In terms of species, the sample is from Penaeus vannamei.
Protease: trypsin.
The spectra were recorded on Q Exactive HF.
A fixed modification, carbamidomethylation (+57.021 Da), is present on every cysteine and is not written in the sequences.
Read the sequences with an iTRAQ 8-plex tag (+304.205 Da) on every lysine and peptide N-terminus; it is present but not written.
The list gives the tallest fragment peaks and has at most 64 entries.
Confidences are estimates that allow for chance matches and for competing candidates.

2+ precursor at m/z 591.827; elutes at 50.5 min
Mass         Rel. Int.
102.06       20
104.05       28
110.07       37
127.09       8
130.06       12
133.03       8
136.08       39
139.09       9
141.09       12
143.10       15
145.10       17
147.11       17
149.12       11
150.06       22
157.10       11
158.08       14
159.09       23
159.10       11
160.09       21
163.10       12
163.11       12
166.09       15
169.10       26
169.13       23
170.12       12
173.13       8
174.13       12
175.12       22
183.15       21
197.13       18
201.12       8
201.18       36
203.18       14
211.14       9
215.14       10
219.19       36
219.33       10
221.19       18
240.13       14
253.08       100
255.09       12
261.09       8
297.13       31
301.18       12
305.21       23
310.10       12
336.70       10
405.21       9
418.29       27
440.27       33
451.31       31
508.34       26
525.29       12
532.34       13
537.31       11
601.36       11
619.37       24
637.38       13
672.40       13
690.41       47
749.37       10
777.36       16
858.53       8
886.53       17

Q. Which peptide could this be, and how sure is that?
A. LNSAPVFM, 99%

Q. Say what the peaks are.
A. 104.05 imm. M | 150.06 y1 | 297.13 y2 | 418.29 b1 | 532.34 b2 | 601.36 b3-H2O | 619.37 b3 | 672.40 b4-H2O | 690.41 b4 | 858.53 a6 | 886.53 b6